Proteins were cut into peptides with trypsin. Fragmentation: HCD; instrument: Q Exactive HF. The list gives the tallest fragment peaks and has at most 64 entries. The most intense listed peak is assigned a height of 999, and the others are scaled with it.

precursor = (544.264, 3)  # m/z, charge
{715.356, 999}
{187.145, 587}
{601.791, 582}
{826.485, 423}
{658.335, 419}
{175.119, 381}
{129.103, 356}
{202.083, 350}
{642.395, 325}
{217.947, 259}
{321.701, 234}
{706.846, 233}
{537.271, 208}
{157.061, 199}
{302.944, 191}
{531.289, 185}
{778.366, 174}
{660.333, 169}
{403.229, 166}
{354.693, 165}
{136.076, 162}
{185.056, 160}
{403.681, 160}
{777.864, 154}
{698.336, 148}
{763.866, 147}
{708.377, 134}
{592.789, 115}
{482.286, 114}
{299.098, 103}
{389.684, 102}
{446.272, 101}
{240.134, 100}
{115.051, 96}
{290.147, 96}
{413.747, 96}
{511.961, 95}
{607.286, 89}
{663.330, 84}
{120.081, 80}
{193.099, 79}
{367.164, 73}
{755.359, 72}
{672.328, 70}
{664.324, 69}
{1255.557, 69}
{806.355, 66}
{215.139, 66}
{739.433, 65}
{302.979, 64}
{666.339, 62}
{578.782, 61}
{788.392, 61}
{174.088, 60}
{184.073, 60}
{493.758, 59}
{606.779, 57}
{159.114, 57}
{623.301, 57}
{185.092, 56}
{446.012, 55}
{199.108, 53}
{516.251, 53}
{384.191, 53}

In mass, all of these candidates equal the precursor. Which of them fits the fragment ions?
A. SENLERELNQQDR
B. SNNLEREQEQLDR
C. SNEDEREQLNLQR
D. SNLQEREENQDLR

Answer: B (SNNLEREQEQLDR).

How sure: very high
Explained peaks: 174.088 a2, 175.119 y1, 184.073 b2-H2O, 185.056 b2-NH3, 202.083 b2, 290.147 y2, 299.098 b3-NH3, 403.229 y3, 531.289 y4, 537.271 y8++, 592.789 y9-H2O++, 601.791 y9++, 658.335 y10++, 660.333 y5, 706.846 y11-NH3++, 715.356 y11++, 763.866 y12-NH3++, 788.392 y6